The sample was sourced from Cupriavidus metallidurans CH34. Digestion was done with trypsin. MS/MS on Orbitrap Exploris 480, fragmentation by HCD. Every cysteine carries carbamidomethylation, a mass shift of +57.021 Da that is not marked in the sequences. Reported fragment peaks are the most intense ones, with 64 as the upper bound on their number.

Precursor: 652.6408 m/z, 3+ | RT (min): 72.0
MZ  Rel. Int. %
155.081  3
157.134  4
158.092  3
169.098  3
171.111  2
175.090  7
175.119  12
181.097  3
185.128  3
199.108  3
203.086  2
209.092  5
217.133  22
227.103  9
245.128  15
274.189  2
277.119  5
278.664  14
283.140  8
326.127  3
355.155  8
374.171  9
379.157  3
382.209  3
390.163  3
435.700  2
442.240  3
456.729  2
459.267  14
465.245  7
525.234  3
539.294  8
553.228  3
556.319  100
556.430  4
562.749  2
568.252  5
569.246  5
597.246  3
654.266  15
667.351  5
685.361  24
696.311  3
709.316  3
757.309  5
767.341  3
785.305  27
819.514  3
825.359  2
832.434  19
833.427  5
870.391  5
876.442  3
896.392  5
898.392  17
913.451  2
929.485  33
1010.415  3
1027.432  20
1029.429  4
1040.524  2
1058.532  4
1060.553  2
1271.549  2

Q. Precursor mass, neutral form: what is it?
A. Computed: 1954.901 Da. Method: (m/z − 1.00728) × 3.

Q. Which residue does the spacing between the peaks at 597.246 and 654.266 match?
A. It works out to 57.020, which fits glycine (G) (residue mass 57.021).

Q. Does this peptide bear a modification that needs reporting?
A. No reportable modification.

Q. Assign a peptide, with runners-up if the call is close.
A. MAEQHGMIEPFEPGQVR, secure, 99%

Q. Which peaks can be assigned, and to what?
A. int(PG) = 155.081, y1-NH3 = 158.092, a2 = 175.090, y1 = 175.119, int(EP-CO) = 199.108, b2 = 203.086, int(EP-H2O) = 209.092, int(PF-CO) = 217.133, int(EP) = 227.103, int(PF) = 245.128, y2 = 274.189, int(FE) = 277.119, y5^2+ = 278.664, int(PGQ) = 283.140, int(HGM) = 326.127, int(EPF) = 374.171, int(PGQV) = 382.209, y4-NH3 = 442.240, y8-NH3^2+ = 456.729, y4 = 459.267, y8^2+ = 465.245, y5-NH3 = 539.294, y5 = 556.319, b10^2+ = 562.749, b5 = 597.246, b6 = 654.266, y6-H2O = 667.351, y6 = 685.361, a7 = 757.309, b7 = 785.305, y7 = 832.434, a8 = 870.391, b8 = 898.392, y8 = 929.485, b9-NH3 = 1010.415, b9 = 1027.432, y9-H2O = 1040.524, y9 = 1058.532, b11 = 1271.549

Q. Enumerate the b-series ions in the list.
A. b2, b5, b6, b7, b8, b9, b10 and b11.

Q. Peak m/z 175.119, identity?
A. You are looking at y1 at m/z 175.119, which corresponds to the last residue (R), charge 1+.

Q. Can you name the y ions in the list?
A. y1, y2, y4, y5, y6, y7, y8 and y9.

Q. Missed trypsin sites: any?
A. Zero.